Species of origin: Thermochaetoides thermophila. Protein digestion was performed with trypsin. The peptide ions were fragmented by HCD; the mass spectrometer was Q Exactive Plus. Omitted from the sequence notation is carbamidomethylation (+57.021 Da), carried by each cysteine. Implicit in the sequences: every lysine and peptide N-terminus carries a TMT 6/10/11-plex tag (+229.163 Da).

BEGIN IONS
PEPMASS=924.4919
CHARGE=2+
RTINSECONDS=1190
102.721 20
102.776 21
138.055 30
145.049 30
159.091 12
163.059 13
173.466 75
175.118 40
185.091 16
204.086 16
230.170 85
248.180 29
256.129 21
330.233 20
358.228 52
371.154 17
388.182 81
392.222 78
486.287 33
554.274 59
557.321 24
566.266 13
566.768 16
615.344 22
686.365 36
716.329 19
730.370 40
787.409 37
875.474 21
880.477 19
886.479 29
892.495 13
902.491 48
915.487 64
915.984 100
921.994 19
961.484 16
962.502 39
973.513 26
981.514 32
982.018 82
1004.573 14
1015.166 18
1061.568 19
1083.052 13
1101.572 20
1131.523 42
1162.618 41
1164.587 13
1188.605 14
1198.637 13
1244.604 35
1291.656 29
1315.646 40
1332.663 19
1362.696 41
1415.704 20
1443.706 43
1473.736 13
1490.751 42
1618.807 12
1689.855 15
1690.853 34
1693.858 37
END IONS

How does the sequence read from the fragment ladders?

Taking the precursor at m/z 924.4919 with its charge of 2+, we get a neutral mass of 1846.969 Da.

Series: y; read from: C-terminus; start: water plus a proton (19.018):
y1 175.118: +156.100 = R
y ion 875.474: +700.356 = an unassigned stretch
y ion 962.502: +87.028 = S
y ion 1061.568: +99.066 = V
y ion 1162.618: +101.050 = T
y ion 1291.656: +129.038 = E
y ion 1362.696: +71.040 = A
y ion 1490.751: +128.055 = Q
How far from the last y ion to MH+? 357.23 = Q with the terminal +229.16

b series from the N-terminal end, starting value H+ (1.007):
b1 358.228: +357.221 = Q with the terminal +229.16
b2 486.287: +128.059 = Q
b3 557.321: +71.034 = A
b4 686.365: +129.044 = E
b5 787.409: +101.044 = T
b6 886.479: +99.070 = V
b7 973.513: +87.034 = S
b ion 1101.572: +128.059 = a mass that would fit Q, or A + G
b ion 1188.605: +87.033 = S

b 1188.605 plus y 175.118 differs from the neutral mass plus two protons by 485.26 = an unassigned stretch

Combined: QQAETVS<128.059>S<485.26>R. These steps give only the mass of each gap.

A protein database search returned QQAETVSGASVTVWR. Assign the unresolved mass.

The gap of 128.059 is GA, calculated 128.059.
The gap of 485.26 is VTVW, calculated 485.264.
Peptide mass: 1846.974 Da (calculated).

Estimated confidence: 99%
Annotated peaks: 159.091: W immonium; 175.118: y1+; 230.170: cleaved tag; 330.233: a1+; 358.228: b1+; 486.287: b2+; 557.321: b3+; 686.365: b4+; 787.409: b5+; 875.474: y8+; 886.479: b6+; 915.487: p-H2O++; 915.984: p-NH3++; 962.502: y9+; 973.513: b7+; 1061.568: y10+; 1101.572: b9+; 1162.618: y11+; 1188.605: b10+; 1291.656: y12+; 1362.696: y13+; 1473.736: y14-NH3+; 1490.751: y14+